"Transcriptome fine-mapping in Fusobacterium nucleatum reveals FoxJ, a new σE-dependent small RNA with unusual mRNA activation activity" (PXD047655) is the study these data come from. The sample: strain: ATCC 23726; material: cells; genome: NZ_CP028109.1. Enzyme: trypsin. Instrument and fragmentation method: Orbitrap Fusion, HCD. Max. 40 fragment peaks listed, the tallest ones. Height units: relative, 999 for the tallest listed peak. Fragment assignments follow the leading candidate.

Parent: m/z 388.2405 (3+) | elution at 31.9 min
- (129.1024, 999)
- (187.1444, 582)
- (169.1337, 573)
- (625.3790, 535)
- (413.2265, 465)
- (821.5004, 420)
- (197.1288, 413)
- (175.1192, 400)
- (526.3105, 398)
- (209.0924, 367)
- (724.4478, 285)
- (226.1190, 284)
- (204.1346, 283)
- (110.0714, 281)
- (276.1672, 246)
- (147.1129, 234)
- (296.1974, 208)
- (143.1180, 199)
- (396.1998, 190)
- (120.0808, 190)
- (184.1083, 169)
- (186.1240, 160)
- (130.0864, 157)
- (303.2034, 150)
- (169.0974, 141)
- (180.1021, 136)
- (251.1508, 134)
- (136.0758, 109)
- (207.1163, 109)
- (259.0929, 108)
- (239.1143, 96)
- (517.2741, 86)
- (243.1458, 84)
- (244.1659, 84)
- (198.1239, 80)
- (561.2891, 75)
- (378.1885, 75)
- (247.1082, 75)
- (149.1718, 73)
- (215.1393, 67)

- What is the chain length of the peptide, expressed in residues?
  It has 10 residues.

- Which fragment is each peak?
  y1 +R at 175.1192, y2 +T at 276.1672, y3 +H at 413.2265, y3++ at 207.1163, y4 +I at 526.3105, y5 +V at 625.3790, y6 +V at 724.4478, y7 +P at 821.5004, y3-NH3 at 396.1998, a2 at 186.1240, PVV internal at 296.1974, immonium H at 110.0714

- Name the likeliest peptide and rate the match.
  VNKPVVIHTR
How sure: 0.99